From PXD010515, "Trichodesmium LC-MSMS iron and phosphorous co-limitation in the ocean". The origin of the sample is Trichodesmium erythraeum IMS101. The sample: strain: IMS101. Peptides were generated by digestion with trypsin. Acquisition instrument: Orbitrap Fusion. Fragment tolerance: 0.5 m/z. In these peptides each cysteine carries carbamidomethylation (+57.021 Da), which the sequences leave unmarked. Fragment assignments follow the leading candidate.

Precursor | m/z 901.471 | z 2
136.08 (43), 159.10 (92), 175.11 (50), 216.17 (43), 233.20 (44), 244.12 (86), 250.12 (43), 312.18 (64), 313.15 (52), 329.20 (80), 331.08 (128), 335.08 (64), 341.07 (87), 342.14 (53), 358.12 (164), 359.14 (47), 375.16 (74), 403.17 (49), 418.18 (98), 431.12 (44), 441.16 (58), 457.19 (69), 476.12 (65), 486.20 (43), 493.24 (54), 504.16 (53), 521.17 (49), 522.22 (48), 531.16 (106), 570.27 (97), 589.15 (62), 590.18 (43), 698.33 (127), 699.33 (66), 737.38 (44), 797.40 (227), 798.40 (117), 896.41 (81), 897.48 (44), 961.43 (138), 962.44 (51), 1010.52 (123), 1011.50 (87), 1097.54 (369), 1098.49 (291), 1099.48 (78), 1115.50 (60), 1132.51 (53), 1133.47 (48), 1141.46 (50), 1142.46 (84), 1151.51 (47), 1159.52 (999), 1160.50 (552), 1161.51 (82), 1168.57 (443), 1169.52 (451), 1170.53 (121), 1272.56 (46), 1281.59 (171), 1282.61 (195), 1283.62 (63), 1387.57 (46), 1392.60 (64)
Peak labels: y1 175.11 | y3 329.20 | y4 457.19 | y5 570.27 | y6 698.33 | y7 797.40 | y8 896.41 | y9 1010.52 | y10 1097.54 | y11 1168.57 | y12 1281.59 | b2 244.12 | b3 358.12 | b4 521.17 | y3-NH3 312.18 | y11-NH3 1151.51 | b3-NH3 341.07 | b4-NH3 504.16 | a2 216.17 | a4 493.24 | imm. Y 136.08 | b3 M+1 359.14 | y6 M+1 699.33 | y7 M+1 798.40 | y8 M+1 897.48 | y9 M+1 1011.50 | y10 M+1 1098.49
Assignment: WGNYLASNVVQIQGPR (confidence 99%)
Chemical formula: C81H124N24O23; Bond coverage: 13 of 15; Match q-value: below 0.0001; From protein: PfkB (Tery_3284, Q10ZC8); Protein positions: 306-321; Protein's organism: Trichodesmium erythraeum; Measured neutral mass: 1800.927 Da